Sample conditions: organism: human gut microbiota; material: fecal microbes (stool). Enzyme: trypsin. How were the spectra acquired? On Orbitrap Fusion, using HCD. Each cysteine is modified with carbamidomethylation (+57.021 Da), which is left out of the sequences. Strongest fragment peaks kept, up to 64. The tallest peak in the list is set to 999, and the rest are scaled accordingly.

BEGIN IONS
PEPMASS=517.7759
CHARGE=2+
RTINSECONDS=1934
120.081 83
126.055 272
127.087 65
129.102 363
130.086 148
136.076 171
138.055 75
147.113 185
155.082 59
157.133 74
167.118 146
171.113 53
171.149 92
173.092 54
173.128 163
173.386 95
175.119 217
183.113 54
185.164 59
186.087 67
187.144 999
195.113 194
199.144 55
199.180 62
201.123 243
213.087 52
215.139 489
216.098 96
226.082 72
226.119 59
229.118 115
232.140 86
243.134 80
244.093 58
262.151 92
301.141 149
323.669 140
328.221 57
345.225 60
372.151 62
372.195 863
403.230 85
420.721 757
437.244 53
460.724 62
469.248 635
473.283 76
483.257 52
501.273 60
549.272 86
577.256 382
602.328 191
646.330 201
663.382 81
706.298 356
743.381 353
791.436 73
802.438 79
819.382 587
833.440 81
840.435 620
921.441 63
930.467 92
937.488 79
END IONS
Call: PPPPPYGPGR
Match probability: 99%
Close rivals: none in contention
Modifications: none; Explained intensity: 39%; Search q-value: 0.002; Neutral mass: 1033.537 Da; Specificity: one end was not made by the enzyme
Annotated peaks:
y1: 175.119
y2: 232.140
y5: 549.272
y6: 646.330
y6^2: 323.669
y7: 743.381
y7^2: 372.195
y8: 840.435
y8^2: 420.721
y9: 937.488
y9^2: 469.248
b2: 195.113
a2: 167.118
immonium Y: 136.076